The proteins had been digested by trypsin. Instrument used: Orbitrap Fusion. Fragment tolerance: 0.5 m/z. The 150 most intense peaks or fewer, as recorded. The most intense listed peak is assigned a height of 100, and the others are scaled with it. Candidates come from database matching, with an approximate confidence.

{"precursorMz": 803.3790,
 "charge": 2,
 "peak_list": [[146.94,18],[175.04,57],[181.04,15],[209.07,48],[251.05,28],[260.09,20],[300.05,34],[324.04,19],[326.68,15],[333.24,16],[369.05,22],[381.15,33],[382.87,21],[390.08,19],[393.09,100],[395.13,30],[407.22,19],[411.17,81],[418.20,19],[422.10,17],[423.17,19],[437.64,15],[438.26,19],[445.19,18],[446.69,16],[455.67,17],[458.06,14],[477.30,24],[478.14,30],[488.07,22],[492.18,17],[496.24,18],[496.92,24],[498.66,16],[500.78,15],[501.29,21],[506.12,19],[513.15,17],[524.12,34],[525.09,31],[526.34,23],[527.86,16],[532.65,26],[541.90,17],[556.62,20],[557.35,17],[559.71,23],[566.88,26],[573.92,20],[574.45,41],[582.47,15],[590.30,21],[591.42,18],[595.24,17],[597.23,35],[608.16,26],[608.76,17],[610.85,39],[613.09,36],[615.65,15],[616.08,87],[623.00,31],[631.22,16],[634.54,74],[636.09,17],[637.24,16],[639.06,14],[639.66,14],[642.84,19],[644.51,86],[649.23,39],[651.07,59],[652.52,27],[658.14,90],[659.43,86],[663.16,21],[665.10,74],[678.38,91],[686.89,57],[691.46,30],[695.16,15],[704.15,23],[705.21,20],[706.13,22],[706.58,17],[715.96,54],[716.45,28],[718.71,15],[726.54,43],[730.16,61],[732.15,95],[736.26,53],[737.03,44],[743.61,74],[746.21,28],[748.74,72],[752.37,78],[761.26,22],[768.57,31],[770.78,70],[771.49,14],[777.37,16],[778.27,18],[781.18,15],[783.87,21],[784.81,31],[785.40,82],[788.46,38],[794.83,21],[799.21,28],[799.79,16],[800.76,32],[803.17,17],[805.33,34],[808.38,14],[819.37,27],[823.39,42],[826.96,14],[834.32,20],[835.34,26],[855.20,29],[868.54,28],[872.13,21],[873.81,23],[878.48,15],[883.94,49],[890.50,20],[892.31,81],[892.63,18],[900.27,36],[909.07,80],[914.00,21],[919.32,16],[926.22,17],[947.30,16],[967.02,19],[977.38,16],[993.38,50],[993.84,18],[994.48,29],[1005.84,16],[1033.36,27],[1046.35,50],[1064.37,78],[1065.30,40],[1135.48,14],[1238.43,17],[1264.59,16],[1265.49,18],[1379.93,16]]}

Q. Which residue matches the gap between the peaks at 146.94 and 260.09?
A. Gap 113.15: leucine or isoleucine (L/I), residue mass 113.08.

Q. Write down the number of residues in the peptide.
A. 15 residues in total.

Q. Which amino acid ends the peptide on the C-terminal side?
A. Q, glutamine.

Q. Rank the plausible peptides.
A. EPDSLATGVSHDHIQ
Chance of being right: 0.99
Other candidates: none

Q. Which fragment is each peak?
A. [(146.94, "y1"), (260.09, "y2"), (649.23, "y5"), (736.26, "y6"), (835.34, "y7"), (892.31, "y8"), (993.38, "y9"), (1064.37, "y10"), (1264.59, "y12"), (613.09, "b6"), (631.22, "y5-H2O"), (209.07, "b2-H2O"), (324.04, "b3-H2O"), (524.12, "b5-H2O"), (595.24, "b6-H2O"), (1065.30, "y10 13C")]